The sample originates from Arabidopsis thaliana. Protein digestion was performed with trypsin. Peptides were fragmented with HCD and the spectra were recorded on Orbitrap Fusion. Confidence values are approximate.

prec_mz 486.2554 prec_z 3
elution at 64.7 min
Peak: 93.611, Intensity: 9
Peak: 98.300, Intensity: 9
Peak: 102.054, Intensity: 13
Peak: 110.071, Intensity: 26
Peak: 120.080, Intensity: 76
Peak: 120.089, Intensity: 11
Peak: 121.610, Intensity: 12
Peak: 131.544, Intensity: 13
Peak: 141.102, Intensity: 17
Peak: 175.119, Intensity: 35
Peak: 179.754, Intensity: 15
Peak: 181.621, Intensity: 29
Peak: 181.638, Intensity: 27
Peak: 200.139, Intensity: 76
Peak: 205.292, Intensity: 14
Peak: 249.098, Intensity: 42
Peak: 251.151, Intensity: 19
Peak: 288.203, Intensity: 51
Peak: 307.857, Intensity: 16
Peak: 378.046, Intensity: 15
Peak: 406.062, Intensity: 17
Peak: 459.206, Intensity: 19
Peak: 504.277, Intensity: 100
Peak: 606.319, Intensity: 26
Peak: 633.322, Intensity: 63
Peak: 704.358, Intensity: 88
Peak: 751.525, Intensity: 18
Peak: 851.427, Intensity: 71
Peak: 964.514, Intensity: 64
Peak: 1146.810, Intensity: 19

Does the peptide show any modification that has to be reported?
Negative.

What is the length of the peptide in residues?
Peptide length = 12 residues.

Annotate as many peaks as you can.
175.119: y1
288.203: y2
504.277: y4
633.322: y5
704.358: y6
851.427: y7
964.514: y8
200.139: a2
251.151: HL internal
459.206: ESEL internal
102.054: imm. E
110.071: imm. H
120.080: imm. F

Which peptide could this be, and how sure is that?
{"NIQHLFAESELR": "almost certain, 99%"}

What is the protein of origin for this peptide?
Conserved oligomeric Golgi complex subunit 7 (COG7, Q9FGN0), residues 378 to 389; number of other genes with the same peptide: 1.